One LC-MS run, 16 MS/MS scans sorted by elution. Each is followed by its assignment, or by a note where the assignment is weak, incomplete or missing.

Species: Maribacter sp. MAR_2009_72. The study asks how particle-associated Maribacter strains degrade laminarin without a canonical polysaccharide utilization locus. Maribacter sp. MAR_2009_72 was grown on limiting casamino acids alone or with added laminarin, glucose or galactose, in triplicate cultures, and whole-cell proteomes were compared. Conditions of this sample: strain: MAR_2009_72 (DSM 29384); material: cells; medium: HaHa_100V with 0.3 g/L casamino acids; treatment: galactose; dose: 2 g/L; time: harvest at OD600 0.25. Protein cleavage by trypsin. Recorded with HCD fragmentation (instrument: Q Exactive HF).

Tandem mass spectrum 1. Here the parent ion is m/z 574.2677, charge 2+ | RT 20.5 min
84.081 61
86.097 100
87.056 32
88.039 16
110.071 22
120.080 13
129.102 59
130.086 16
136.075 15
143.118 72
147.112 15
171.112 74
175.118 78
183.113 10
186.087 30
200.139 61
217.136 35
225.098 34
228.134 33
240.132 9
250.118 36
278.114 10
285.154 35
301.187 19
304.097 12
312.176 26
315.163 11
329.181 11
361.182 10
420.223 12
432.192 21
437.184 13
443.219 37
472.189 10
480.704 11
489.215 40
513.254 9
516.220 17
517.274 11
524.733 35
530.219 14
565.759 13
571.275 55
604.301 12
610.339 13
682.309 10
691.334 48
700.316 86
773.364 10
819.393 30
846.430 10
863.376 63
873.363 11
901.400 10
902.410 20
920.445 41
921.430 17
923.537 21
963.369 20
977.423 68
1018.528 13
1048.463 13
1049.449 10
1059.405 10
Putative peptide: VANYEQMHR (confidence 99%)
Chemical formula: C48H74N16O15S; Precursor neutral mass: 1146.521 Da
Fragment matches:
| m/z | ion |
|---|---|
| 87.056 | imm N |
| 110.071 | imm H |
| 136.075 | imm Y |
| 143.118 | a2+ |
| 171.112 | b2+ |
| 175.118 | y1+ |
| 186.087 | internal AN |
| 250.118 | internal NY-CO |
| 278.114 | internal NY |
| 285.154 | b3+ |
| 312.176 | y2+ |
| 432.192 | y6++ |
| 443.219 | y3+ |
| 480.704 | y7-NH3++ |
| 489.215 | y7++ |
| 516.220 | y8-NH3++ |
| 524.733 | y8++ |
| 565.759 | precursor-NH3++ |
| 571.275 | y4+ |
| 682.309 | y5-H2O+ |
| 700.316 | y5+ |
| 863.376 | y6+ |
| 977.423 | y7+ |
| 1048.463 | y8+ |

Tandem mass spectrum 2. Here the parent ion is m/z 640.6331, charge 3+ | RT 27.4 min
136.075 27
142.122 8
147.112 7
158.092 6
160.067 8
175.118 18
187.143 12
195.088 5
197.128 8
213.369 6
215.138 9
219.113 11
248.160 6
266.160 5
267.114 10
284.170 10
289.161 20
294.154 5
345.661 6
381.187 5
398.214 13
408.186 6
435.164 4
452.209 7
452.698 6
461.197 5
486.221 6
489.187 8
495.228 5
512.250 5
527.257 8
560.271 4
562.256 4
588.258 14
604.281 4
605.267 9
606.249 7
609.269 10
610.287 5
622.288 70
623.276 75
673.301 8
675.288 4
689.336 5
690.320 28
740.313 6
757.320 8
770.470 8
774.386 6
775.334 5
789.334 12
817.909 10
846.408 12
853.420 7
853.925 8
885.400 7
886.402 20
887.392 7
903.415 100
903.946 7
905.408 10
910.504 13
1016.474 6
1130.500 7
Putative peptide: YMGHVSNNIGGVYENHK picked at isotope +1 (confidence 98%)
Chemical formula: C83H123N25O26S; Precursor neutral mass: 1918.877 Da (M+1 peak)
Fragment matches:
| m/z | ion |
|---|---|
| 136.075 | imm Y |
| 147.112 | y1+ |
| 266.160 | y2-H2O+ |
| 267.114 | a2+ |
| 284.170 | y2+ |
| 294.154 | internal GHV |
| 345.661 | y5++ |
| 381.187 | y3-NH3+ |
| 398.214 | y3+ |
| 461.197 | a4+ |
| 489.187 | b4+ |
| 527.257 | y4+ |
| 588.258 | b5+ |
| 673.301 | y5-NH3+ |
| 675.288 | b6+ |
| 690.320 | y5+ |
| 789.334 | b7+ |
| 846.408 | y7+ |
| 886.402 | y8-NH3+ |
| 903.415 | y8+ |
| 1016.474 | b9+ |
| 1130.500 | b11+ |

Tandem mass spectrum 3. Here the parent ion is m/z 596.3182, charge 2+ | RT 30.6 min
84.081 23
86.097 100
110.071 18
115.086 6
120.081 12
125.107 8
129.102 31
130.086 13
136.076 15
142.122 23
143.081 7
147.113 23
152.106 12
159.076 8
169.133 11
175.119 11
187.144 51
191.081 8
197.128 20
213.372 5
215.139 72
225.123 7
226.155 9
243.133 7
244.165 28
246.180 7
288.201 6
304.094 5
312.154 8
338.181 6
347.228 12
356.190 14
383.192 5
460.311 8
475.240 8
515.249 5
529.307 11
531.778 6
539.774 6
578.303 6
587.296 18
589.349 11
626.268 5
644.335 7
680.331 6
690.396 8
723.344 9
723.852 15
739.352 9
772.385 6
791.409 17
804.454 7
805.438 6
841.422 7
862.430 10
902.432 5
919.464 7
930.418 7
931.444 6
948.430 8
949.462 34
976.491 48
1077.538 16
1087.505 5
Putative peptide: LTGDNTELTVK picked at isotope +1 (confidence 99%)
Chemical formula: C50H87N13O20; Precursor neutral mass: 1190.622 Da (M+1 peak)
Fragment matches:
| m/z | ion |
|---|---|
| 84.081 | imm K-NH3 |
| 86.097 | imm L/I |
| 129.102 | y1-H2O+ |
| 130.086 | y1-NH3+ |
| 147.113 | y1+ |
| 159.076 | internal TG |
| 187.144 | a2+ |
| 197.128 | b2-H2O+ |
| 215.139 | b2+ |
| 225.123 | internal EL-H2O |
| 243.133 | internal EL |
| 244.165 | a3+ |
| 246.180 | y2+ |
| 347.228 | y3+ |
| 460.311 | y4+ |
| 587.296 | precursor-NH3++ |
| 589.349 | y5+ |
| 690.396 | y6+ |
| 804.454 | y7+ |
| 902.432 | y8-NH3+ |
| 919.464 | y8+ |
| 976.491 | y9+ |
| 1077.538 | y10+ |

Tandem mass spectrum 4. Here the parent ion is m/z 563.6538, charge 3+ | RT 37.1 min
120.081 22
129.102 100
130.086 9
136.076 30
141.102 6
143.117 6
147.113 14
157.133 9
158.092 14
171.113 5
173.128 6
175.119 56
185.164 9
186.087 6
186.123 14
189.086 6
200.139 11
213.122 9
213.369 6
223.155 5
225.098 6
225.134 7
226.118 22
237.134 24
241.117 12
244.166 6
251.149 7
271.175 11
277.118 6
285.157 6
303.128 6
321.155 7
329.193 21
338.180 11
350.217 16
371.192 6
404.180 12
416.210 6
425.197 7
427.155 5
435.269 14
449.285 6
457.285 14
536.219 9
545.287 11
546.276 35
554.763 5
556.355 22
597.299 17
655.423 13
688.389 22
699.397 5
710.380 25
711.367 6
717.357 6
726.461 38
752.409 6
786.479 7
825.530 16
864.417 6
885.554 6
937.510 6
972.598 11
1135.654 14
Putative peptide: GKGAPE(+14.02)YFVAVVKPGR (confidence 85%) or something unlisted (confidence 15%)
Chemical formula: C79H125N21O20; Precursor neutral mass: 1687.940 Da
Fragment matches:
| m/z | ion |
|---|---|
| 120.081 | imm F |
| 136.076 | imm Y |
| 143.117 | internal VA-CO |
| 158.092 | y1-NH3+ |
| 171.113 | internal VA |
| 175.119 | y1+ |
| 186.123 | b2+ |
| 213.122 | internal PE(+14.02)-CO |
| 225.134 | b3-H2O+ |
| 226.118 | b3-NH3+ |
| 241.117 | internal PE(+14.02) |
| 329.193 | y3+ |
| 404.180 | internal PE(+14.02)Y |
| 457.285 | y4+ |
| 556.355 | y5+ |
| 655.423 | y6+ |
| 688.389 | y12++ |
| 717.357 | b7+ |
| 726.461 | y7+ |
| 825.530 | y8+ |
| 864.417 | b8+ |
| 972.598 | y9+ |
| 1135.654 | y10+ |

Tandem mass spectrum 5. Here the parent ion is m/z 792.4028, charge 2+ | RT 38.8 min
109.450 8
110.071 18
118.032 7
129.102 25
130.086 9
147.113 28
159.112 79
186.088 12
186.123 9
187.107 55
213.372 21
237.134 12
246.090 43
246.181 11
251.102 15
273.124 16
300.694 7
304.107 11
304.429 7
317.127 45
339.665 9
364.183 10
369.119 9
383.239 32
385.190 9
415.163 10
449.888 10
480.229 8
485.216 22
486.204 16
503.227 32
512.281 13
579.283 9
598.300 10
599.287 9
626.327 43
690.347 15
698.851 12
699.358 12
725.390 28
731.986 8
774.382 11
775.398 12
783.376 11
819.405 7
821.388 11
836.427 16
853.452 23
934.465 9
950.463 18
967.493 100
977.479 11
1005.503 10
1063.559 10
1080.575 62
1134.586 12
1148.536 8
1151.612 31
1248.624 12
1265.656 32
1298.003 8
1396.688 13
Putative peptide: SVMNALNQVNEHVK picked at isotope +1 (confidence 99%)
Chemical formula: C66H111N21O22S; Precursor neutral mass: 1582.791 Da (M+1 peak)
Fragment matches:
| m/z | ion |
|---|---|
| 110.071 | imm H |
| 129.102 | y1-H2O+ |
| 130.086 | y1-NH3+ |
| 147.113 | y1+ |
| 159.112 | a2+ |
| 186.088 | internal NA |
| 187.107 | b2+ |
| 237.134 | internal HV |
| 246.090 | internal MN |
| 246.181 | y2+ |
| 317.127 | internal MNA |
| 383.239 | y3+ |
| 415.163 | b4-NH3+ |
| 485.216 | b5-H2O+ |
| 486.204 | b5-NH3+ |
| 503.227 | b5+ |
| 512.281 | y4+ |
| 598.300 | b6-H2O+ |
| 599.287 | b6-NH3+ |
| 626.327 | y5+ |
| 698.851 | y12++ |
| 699.358 | y12++ 13C |
| 725.390 | y6+ |
| 836.427 | y7-NH3+ |
| 853.452 | y7+ |
| 950.463 | y8-NH3+ |
| 967.493 | y8+ |
| 1063.559 | y9-NH3+ |
| 1080.575 | y9+ |
| 1134.586 | y10-NH3+ |
| 1151.612 | y10+ |
| 1248.624 | y11-NH3+ |
| 1265.656 | y11+ |
| 1396.688 | y12+ |

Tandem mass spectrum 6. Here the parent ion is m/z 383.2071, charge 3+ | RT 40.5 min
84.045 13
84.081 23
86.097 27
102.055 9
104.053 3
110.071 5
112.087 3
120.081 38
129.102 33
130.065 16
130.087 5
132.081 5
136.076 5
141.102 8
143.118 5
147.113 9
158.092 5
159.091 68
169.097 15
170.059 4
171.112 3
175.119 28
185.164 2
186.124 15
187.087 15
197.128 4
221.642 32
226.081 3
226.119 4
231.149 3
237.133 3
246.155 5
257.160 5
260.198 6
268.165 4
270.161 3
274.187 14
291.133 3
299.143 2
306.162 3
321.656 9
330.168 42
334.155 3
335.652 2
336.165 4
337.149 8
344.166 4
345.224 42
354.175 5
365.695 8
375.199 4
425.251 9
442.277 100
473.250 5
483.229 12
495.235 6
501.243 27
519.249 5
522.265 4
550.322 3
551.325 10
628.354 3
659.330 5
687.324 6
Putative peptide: ENKFWPAVR picked at isotope +1 (confidence 99%)
Chemical formula: C54H79N15O13; Precursor neutral mass: 1146.599 Da (M+1 peak)
Fragment matches:
| m/z | ion |
|---|---|
| 84.045 | imm E-H2O |
| 84.081 | imm K-NH3 |
| 102.055 | a1+ |
| 112.087 | imm R-NH3 |
| 120.081 | imm F |
| 141.102 | internal PA-CO |
| 143.118 | internal AV-CO |
| 158.092 | y1-NH3+ |
| 159.091 | imm W |
| 169.097 | internal PA |
| 171.112 | internal AV |
| 175.119 | y1+ |
| 221.642 | y4++ |
| 226.081 | b2-H2O+ |
| 257.160 | y2-NH3+ |
| 268.165 | internal PAV |
| 274.187 | y2+ |
| 306.162 | internal FW-CO |
| 334.155 | internal FW |
| 344.166 | b5-H2O++ |
| 345.224 | y3+ |
| 354.175 | b3-H2O+ |
| 425.251 | y4-NH3+ |
| 442.277 | y4+ |
| 501.243 | b4-H2O+ |
| 628.354 | y5+ |
| 687.324 | b5-H2O+ |

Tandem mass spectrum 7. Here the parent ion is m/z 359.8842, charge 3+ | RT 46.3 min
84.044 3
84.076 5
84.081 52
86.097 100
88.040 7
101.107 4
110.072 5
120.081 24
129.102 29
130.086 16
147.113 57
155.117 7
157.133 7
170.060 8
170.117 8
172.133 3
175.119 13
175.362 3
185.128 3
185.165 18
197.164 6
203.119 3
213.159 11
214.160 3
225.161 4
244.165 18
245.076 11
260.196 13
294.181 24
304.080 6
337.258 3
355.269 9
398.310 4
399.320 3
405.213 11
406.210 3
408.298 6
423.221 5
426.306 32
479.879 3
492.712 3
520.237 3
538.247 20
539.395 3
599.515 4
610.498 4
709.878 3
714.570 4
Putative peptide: KLIALDEFK picked at isotope +1 (confidence 99%)
Chemical formula: C51H85N11O14; Precursor neutral mass: 1076.631 Da (M+1 peak)
Fragment matches:
| m/z | ion |
|---|---|
| 84.044 | imm E-H2O |
| 84.081 | imm K-NH3 |
| 86.097 | imm L/I |
| 88.040 | imm D |
| 101.107 | a1+ |
| 120.081 | imm F |
| 129.102 | y1-H2O+ |
| 130.086 | y1-NH3+ |
| 147.113 | y1+ |
| 157.133 | internal IA-CO |
| 185.128 | internal IA |
| 225.161 | b2-NH3+ |
| 245.076 | internal DE |
| 294.181 | y2+ |
| 337.258 | b3-H2O+ |
| 355.269 | b3+ |
| 398.310 | a4+ |
| 405.213 | y3-H2O+ |
| 408.298 | b4-H2O+ |
| 423.221 | y3+ |
| 426.306 | b4+ |
| 520.237 | y4-H2O+ |
| 538.247 | y4+ |
| 539.395 | b5+ |

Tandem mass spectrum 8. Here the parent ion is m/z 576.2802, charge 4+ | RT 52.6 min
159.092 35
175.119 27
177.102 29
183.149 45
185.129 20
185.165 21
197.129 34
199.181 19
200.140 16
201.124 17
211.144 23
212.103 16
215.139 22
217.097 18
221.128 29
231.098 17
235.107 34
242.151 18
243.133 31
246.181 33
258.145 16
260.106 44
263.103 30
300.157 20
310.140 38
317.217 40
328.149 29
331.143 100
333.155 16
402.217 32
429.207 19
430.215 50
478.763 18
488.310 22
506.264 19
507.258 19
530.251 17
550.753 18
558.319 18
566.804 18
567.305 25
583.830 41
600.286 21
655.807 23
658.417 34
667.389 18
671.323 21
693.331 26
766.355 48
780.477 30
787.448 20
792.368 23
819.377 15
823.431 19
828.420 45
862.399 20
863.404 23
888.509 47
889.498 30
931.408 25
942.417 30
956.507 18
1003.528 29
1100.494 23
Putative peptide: IEEGELVGFQVSGHEFMHQK picked at isotope +1 (confidence 90%)
Chemical formula: C102H153N27O32S; Precursor neutral mass: 2301.092 Da (M+1 peak)
Fragment matches:
| m/z | ion |
|---|---|
| 215.139 | a2+ |
| 243.133 | b2+ |
| 258.145 | y2-NH3+ |
| 550.753 | y9++ |
| 600.286 | y10++ |
| 655.807 | y11-NH3++ |
| 671.323 | b6+ |
| 766.355 | y13++ |
| 819.377 | y6+ |
| 1100.494 | y9+ |

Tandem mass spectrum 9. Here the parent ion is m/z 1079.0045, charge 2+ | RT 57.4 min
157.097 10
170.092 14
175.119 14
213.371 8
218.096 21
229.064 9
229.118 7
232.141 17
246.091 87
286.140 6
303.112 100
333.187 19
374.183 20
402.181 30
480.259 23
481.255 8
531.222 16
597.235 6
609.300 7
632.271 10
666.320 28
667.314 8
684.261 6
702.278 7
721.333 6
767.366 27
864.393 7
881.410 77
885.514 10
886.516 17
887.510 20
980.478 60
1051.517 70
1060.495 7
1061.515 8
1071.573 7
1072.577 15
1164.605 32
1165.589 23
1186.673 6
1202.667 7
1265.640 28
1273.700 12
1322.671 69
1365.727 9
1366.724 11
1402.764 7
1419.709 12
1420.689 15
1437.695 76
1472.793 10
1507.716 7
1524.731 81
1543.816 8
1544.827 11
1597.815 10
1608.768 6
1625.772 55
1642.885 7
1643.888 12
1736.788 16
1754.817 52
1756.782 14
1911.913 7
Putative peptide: NMGVETSN(+0.98)GTLAVNTGEFTGR picked at isotope +1 (confidence 90%)
Chemical formula: C88H142N26O35S; Precursor neutral mass: 2155.994 Da (M+1 peak)
Fragment matches:
| m/z | ion |
|---|---|
| 157.097 | internal GV |
| 175.119 | y1+ |
| 218.096 | a2+ |
| 229.064 | b2-NH3+ |
| 229.118 | internal VE |
| 232.141 | y2+ |
| 246.091 | b2+ |
| 286.140 | internal GVE |
| 303.112 | b3+ |
| 333.187 | y3+ |
| 374.183 | a4+ |
| 402.181 | b4+ |
| 480.259 | y4+ |
| 531.222 | b5+ |
| 609.300 | y5+ |
| 632.271 | b6+ |
| 666.320 | y6+ |
| 702.278 | b7-NH3+ |
| 767.366 | y7+ |
| 881.410 | y8+ |
| 980.478 | y9+ |
| 1051.517 | y10+ |
| 1164.605 | y11+ |
| 1265.640 | y12+ |
| 1322.671 | y13+ |
| 1437.695 | y14+ |
| 1524.731 | y15+ |
| 1625.772 | y16+ |
| 1754.817 | y17+ |

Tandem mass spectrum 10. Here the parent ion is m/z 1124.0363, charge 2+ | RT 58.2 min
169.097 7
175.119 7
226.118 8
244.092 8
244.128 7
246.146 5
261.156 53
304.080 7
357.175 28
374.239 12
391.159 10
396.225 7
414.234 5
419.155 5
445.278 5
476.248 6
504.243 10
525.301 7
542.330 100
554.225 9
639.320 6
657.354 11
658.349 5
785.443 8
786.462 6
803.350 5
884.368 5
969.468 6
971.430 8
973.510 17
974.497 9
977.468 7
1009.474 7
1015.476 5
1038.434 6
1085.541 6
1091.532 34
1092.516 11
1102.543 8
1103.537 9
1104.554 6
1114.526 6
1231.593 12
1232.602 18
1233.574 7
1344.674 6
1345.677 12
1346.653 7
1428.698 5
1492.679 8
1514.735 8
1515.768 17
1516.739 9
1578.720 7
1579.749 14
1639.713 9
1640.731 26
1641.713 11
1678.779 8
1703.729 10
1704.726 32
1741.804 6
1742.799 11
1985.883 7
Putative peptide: IDQFYSM(+15.99)IEEGMKDPAINK picked at isotope +2 (confidence 99%)
Chemical formula: C98H153N23O33S2; Precursor neutral mass: 2246.058 Da (M+2 peak)
Fragment matches:
| m/z | ion |
|---|---|
| 169.097 | internal PA |
| 244.092 | internal DQ |
| 244.128 | y2-NH3+ |
| 261.156 | y2+ |
| 357.175 | b3+ |
| 374.239 | y3+ |
| 391.159 | internal DQF |
| 396.225 | internal PAIN |
| 445.278 | y4+ |
| 476.248 | a4+ |
| 504.243 | b4+ |
| 525.301 | y5-NH3+ |
| 542.330 | y5+ |
| 554.225 | internal DQFY |
| 657.354 | y6+ |
| 785.443 | y7+ |
| 973.510 | y9+ |
| 1085.541 | y10-NH3+ |
| 1102.543 | y10+ |
| 1103.537 | y10+ 13C |
| 1114.526 | precursor-NH3++ |
| 1231.593 | y11+ |
| 1232.602 | y11+ 13C |
| 1344.674 | y12+ |
| 1345.677 | y12+ 13C |
| 1578.720 | y14+ |
| 1639.713 | b14-CH4SO+ |
| 1703.729 | b14+ |
| 1704.726 | b14+ 13C |
| 1741.804 | y15+ |
| 1742.799 | y15+ 13C |

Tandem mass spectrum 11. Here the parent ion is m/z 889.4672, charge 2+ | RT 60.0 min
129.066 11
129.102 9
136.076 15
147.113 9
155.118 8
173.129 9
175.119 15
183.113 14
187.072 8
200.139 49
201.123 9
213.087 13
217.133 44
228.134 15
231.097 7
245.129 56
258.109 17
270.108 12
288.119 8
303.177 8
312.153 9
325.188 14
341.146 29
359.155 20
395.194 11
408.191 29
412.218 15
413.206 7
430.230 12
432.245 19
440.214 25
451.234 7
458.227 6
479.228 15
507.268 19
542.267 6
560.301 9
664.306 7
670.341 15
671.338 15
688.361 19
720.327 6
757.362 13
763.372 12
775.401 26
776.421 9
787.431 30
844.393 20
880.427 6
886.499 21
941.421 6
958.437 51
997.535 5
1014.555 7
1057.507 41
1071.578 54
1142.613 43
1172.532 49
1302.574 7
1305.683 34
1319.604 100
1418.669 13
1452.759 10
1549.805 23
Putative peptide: NLPFYAGQVVQQGLDK picked at isotope +1 (confidence 99%)
Chemical formula: C81H125N21O24; Precursor neutral mass: 1776.920 Da (M+1 peak)
Fragment matches:
| m/z | ion |
|---|---|
| 129.102 | y1-H2O+ |
| 136.076 | imm Y |
| 147.113 | y1+ |
| 200.139 | a2+ |
| 228.134 | b2+ |
| 325.188 | b3+ |
| 408.191 | internal PFY |
| 432.245 | y4+ |
| 479.228 | internal PFYA |
| 560.301 | y5+ |
| 664.306 | internal PFYAGQ |
| 670.341 | y6-H2O+ |
| 671.338 | y6-NH3+ |
| 688.361 | y6+ |
| 763.372 | b7+ |
| 775.401 | y14++ |
| 787.431 | y7+ |
| 886.499 | y8+ |
| 997.535 | y9-NH3+ |
| 1014.555 | y9+ |
| 1071.578 | y10+ |
| 1142.613 | y11+ |
| 1305.683 | y12+ |
| 1452.759 | y13+ |
| 1549.805 | y14+ |

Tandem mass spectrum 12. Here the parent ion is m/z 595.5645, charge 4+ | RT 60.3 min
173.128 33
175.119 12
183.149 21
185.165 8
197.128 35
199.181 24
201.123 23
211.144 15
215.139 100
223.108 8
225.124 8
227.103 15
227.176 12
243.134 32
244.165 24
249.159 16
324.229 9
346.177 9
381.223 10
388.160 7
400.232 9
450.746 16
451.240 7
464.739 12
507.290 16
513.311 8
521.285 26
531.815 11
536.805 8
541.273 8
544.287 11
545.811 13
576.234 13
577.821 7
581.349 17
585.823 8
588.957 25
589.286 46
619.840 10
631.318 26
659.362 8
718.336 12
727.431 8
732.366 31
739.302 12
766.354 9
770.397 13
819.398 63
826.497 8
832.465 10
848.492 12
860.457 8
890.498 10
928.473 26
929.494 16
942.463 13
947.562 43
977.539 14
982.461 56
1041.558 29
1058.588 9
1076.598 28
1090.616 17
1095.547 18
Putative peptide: ELPQYIDTPIIIYSTSYHPK picked at isotope +1 (confidence 90%)
Chemical formula: C112H168N24O33; Precursor neutral mass: 2378.229 Da (M+1 peak)
Fragment matches:
| m/z | ion |
|---|---|
| 215.139 | a2+ |
| 225.124 | b2-H2O+ |
| 243.134 | b2+ |
| 244.165 | y2+ |
| 324.229 | internal PII |
| 381.223 | y3+ |
| 388.160 | internal SYH |
| 544.287 | y4+ |
| 718.336 | internal PQYIDT |
| 732.366 | y6+ |
| 819.398 | y7+ |
| 942.463 | b8-H2O+ |
| 982.461 | y8+ |
| 1095.547 | y9+ |

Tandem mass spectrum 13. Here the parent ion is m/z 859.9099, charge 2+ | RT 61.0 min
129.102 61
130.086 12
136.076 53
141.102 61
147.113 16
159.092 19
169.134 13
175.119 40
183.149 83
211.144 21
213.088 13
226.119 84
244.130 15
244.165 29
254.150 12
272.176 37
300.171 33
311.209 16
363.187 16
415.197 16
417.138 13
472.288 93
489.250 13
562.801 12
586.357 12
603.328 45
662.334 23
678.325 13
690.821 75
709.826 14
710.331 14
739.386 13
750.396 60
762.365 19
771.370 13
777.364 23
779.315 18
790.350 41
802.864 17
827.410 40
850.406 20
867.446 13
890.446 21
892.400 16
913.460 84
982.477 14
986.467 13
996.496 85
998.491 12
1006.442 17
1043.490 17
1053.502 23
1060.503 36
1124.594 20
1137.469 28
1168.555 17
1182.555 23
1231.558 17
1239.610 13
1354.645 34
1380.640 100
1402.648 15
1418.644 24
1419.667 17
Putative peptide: IWDDKM(+15.99)YFMPLSR picked at isotope +1 (confidence 99%)
Chemical formula: C79H116N18O21S2; Precursor neutral mass: 1717.805 Da (M+1 peak)
Fragment matches:
| m/z | ion |
|---|---|
| 136.076 | imm Y |
| 159.092 | imm W |
| 175.119 | y1+ |
| 272.176 | a2+ |
| 300.171 | b2+ |
| 415.197 | b3+ |
| 417.138 | internal WDD |
| 472.288 | y4+ |
| 489.250 | internal FMPL |
| 603.328 | y5+ |
| 709.826 | y11++ |
| 710.331 | y11++ 13C |
| 750.396 | y6+ |
| 802.864 | y12++ |
| 827.410 | precursor-CH4SO++ |
| 850.406 | precursor-H2O++ |
| 913.460 | y7+ |
| 996.496 | y8-CH4SO+ |
| 1060.503 | y8+ |
| 1124.594 | y9-CH4SO+ |
| 1354.645 | y11-CH4SO+ |
| 1418.644 | y11+ |

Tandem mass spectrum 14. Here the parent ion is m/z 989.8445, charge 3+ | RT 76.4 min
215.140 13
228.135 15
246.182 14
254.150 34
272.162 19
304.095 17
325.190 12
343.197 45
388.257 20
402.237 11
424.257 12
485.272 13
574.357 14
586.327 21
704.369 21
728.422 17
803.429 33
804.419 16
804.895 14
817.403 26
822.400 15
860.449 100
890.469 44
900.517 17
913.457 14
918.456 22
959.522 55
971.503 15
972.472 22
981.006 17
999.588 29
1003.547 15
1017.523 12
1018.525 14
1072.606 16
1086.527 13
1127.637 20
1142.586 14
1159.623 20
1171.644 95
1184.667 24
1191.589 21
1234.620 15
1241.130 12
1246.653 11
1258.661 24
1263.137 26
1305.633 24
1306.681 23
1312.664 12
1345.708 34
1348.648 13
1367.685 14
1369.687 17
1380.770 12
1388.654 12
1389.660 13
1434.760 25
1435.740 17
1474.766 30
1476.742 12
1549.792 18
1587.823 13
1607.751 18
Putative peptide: GTIAVGNFIDEATKN(+0.98)GAFSLVGGGDSVAAVK picked at isotope +1 (confidence 85%) or something unlisted (confidence 15%)
Chemical formula: C130H208N34O45; Precursor neutral mass: 2966.512 Da (M+1 peak)
Fragment matches:
| m/z | ion |
|---|---|
| 215.140 | internal TI |
| 228.135 | internal AVG |
| 246.182 | y2+ |
| 254.150 | b3-H2O+ |
| 272.162 | b3+ |
| 325.190 | b4-H2O+ |
| 343.197 | b4+ |
| 388.257 | y4+ |
| 424.257 | b5-H2O+ |
| 574.357 | y6+ |
| 803.429 | y9+ |
| 822.400 | b17-NH3++ |
| 860.449 | y10+ |
| 959.522 | y11+ |
| 981.006 | y21-H2O++ |
| 1072.606 | y12+ |
| 1159.623 | y13+ |
| 1234.620 | y25++ |
| 1263.137 | y26++ |
| 1312.664 | y27++ |
| 1434.760 | y16+ |
| 1549.792 | y17+ |

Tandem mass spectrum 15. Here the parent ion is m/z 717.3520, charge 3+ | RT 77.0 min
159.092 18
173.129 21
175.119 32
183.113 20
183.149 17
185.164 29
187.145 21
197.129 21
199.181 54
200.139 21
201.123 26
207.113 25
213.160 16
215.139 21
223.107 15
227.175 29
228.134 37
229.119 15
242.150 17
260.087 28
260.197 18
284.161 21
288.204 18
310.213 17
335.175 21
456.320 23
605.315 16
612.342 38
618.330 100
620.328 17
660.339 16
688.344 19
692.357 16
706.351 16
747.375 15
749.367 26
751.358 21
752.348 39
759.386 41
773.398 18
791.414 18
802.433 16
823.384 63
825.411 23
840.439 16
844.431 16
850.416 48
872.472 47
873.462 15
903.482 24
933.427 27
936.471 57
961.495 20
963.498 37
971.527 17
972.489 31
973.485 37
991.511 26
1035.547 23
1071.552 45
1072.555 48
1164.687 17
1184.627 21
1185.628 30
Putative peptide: YGGSGLDTLSYVLAM(+15.99)EELSK picked at isotope +1 (confidence 65%) or YGGSGLDTLSYVLAM(+15.99)EEISK picked at isotope +1 (confidence 25%)
Leucine and isoleucine cannot be told apart here.
Precursor neutral mass: 2149.034 Da (M+1 peak)
Fragment matches, assuming the first:
| m/z | ion |
|---|---|
| 605.315 | y5+ |
| 752.348 | y6+ |
| 759.386 | y7-CH4SO+ |
| 823.384 | y7+ |
| 872.472 | y8-CH4SO+ |
| 933.427 | b10-H2O+ |
| 936.471 | y8+ |
| 1035.547 | y9+ |

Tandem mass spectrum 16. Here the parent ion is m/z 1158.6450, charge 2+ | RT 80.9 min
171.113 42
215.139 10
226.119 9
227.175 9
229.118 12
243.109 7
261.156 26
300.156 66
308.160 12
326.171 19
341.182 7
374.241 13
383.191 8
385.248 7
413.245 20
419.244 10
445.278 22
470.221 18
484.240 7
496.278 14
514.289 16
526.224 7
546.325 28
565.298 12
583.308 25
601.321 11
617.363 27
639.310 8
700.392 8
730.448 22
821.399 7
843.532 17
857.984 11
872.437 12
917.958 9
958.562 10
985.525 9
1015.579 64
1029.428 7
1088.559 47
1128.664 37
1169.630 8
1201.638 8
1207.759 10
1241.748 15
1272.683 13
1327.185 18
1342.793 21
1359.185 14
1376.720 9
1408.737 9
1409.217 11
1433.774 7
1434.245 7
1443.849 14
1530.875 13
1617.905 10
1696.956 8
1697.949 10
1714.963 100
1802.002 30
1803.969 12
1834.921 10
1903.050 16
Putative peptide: AVELTSPSSTTLLGDILATAINK picked at isotope +1 (confidence 99%)
Chemical formula: C101H175N25O36; Precursor neutral mass: 2315.275 Da (M+1 peak)
Fragment matches:
| m/z | ion |
|---|---|
| 171.113 | b2+ |
| 215.139 | internal LT |
| 227.175 | internal LL |
| 229.118 | internal VE |
| 261.156 | y2+ |
| 300.156 | b3+ |
| 374.241 | y3+ |
| 385.248 | a4+ |
| 413.245 | b4+ |
| 445.278 | y4+ |
| 496.278 | b5-H2O+ |
| 514.289 | b5+ |
| 546.325 | y5+ |
| 583.308 | b6-H2O+ |
| 601.321 | b6+ |
| 617.363 | y6+ |
| 730.448 | y7+ |
| 843.532 | y8+ |
| 857.984 | y17++ |
| 872.437 | b9+ |
| 958.562 | y9+ |
| 1015.579 | y10+ |
| 1128.664 | y11+ |
| 1241.748 | y12+ |
| 1342.793 | y13+ |
| 1443.849 | y14+ |
| 1530.875 | y15+ |
| 1617.905 | y16+ |
| 1696.956 | y17-H2O+ |
| 1697.949 | y17-NH3+ |
| 1714.963 | y17+ |
| 1802.002 | y18+ |
| 1903.050 | y19+ |